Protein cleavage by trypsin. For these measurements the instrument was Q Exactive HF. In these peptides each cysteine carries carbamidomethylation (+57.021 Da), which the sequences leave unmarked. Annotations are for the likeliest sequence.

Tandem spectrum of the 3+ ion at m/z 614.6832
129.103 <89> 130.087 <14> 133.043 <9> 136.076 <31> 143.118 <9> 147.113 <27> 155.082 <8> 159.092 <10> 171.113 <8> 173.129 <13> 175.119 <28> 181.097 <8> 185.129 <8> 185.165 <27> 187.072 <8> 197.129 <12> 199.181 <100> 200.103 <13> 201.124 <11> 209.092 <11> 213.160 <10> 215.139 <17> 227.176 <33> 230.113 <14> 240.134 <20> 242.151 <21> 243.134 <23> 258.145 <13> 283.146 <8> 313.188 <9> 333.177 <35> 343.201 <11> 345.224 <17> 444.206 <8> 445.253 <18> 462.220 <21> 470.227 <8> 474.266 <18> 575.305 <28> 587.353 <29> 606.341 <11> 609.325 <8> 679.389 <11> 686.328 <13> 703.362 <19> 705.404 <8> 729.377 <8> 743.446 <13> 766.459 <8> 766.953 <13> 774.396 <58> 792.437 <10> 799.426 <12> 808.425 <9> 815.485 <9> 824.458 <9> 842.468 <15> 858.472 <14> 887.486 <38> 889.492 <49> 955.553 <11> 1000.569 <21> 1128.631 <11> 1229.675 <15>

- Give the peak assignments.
  y1 147.113, y3 333.177, y4 462.220, y5 575.305, y6 703.362, y7 774.396, y8 887.486, y9 1000.569, y10 1128.631, y11 1229.675, y12++ 679.389, y14++ 808.425, b2 227.176, b7 842.468, b8 955.553, y1-H2O 129.103, y1-NH3 130.087, y2-H2O 258.145, y4-H2O 444.206, y11-H2O++ 606.341, y14-H2O++ 799.426, b7-H2O 824.458, a2 199.181, LA internal 185.129, EG internal 187.072, AQ internal 200.103, LE-CO internal 215.139, TQ internal 230.113, QL internal 242.151, LE internal 243.134, LAQ internal 313.188, TQL internal 343.201

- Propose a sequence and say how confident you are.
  {"LLEEKTQLLAQLEGEK": 0.99}

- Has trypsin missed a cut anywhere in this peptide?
  The number of missed sites is 1: after K5.

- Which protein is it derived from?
  Myosin heavy chain isoform L (Mhc, A0A1B1NJ80, Locusta migratoria), residues 887 to 902.

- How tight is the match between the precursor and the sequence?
  Calc. m/z 614.6788, error +7.1 ppm.

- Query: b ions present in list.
  b2, b7 and b8.